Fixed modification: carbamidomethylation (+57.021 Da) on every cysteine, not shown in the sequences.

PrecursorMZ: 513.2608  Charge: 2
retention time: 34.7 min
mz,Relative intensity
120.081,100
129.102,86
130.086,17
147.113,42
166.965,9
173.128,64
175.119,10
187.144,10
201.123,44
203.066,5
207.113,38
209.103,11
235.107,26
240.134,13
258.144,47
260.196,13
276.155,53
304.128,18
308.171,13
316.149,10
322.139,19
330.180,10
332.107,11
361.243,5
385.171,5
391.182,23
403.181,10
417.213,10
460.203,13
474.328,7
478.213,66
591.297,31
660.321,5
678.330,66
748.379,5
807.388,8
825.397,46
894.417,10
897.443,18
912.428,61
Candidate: ISFSLSDEK
Confidence: 99%
Mods: none | Chemical formula: C45H72N10O17 | Calculated mass: 1024.5077 Da | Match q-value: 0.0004 | Observed mass: 1024.507 Da | Order not fixed by the main ion series: none
Peaks accounted for: 147.11 y1, 276.16 y2, 391.18 y3, 478.21 y4, 591.30 y5, 678.33 y6, 825.40 y7, 912.43 y8, 201.12 b2, 129.10 y1-H2O, 130.09 y1-NH3, 258.14 y2-H2O, 460.20 y4-H2O, 660.32 y6-H2O, 807.39 y7-H2O, 894.42 y8-H2O, 330.18 b3-H2O, 417.21 b4-H2O, 173.13 a2, 203.07 internal SD, 207.11 internal SF-CO, 235.11 internal SF, 304.13 internal SFS-H2O, 316.15 internal LSD, 322.14 internal SFS, 332.11 internal SDE, 403.18 internal SLSD, 120.08 Imm-F

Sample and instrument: Proteins were cut into peptides with trypsin. Data acquired on Orbitrap Fusion.